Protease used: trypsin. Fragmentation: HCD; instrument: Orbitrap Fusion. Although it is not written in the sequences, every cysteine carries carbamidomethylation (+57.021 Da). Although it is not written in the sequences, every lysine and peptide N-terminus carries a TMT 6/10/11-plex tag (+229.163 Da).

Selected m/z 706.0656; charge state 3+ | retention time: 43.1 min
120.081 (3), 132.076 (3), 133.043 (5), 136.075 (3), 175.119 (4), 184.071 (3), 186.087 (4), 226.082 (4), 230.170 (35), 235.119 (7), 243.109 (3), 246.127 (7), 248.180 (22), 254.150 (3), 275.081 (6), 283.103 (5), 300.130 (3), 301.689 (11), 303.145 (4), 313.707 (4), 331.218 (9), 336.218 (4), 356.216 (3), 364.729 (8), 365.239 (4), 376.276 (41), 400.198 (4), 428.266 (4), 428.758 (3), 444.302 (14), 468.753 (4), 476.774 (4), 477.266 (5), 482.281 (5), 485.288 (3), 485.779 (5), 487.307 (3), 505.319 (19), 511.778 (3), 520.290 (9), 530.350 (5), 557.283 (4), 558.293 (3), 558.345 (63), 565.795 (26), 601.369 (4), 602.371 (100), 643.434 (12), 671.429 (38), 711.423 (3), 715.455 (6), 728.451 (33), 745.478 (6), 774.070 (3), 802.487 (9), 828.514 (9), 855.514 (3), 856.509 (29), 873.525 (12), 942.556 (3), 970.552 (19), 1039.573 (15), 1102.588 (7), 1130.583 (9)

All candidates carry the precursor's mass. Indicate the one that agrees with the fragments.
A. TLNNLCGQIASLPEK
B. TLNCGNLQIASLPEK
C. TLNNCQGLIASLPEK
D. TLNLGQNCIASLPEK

Option D. Ion matches (b and y): 11 for A, 11 for B, 11 for C and 15 for D.

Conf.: 99%
Annotation: C(cam) immonium (133.04); internal GQ (186.09); whole tag (230.17); internal QN (243.11); internal NC (275.08); internal GQN (300.13); y3++ (301.69); b1 (331.22); y1 (376.28); b2 (444.30); y2-H2O (487.31); y2 (505.32); y12+++ (520.29); a3 (530.35); b3 (558.35); y3 (602.37); a4 (643.43); b4 (671.43); b5-NH3 (711.42); y4 (715.46); b5 (728.45); y5 (802.49); a6 (828.51); y6-H2O (855.51); b6 (856.51); y6 (873.53); a7 (942.56); b7 (970.55); a8 (1102.59); b8 (1130.58)